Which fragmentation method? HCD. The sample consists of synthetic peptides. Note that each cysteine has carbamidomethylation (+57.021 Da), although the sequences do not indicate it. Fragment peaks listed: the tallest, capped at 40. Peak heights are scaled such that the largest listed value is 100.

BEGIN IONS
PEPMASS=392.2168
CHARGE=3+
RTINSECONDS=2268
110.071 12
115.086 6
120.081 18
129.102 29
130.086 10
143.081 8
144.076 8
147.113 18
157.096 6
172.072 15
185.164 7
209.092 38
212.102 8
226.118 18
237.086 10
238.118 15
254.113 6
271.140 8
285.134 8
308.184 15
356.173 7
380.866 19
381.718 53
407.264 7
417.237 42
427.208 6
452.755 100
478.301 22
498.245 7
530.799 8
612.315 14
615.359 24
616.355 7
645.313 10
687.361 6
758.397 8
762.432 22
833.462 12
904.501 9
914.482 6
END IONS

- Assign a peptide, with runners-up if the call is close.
  1. NGVAAFHAFLK	near certain, 99%

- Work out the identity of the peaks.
  452.755 = y8++; 381.718 = y6++; 417.237 = y7++; 129.102 = y1-H2O; 615.359 = y5; 478.301 = y4; 762.432 = y6; 147.113 = y1; 120.081 = imm F; 172.072 = b2; 308.184 = y5++; 833.462 = y7; 110.071 = imm H; 130.086 = y1-NH3; 904.501 = y8; 285.134 = internal FH; 143.081 = internal AA; 530.799 = y10++; 271.140 = b3; 144.076 = a2; 407.264 = y3; 356.173 = internal AFH; 157.096 = internal GV; 254.113 = b3-NH3; 427.208 = internal AAFH; 115.086 = internal AA-CO

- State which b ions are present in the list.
  b2 and b3.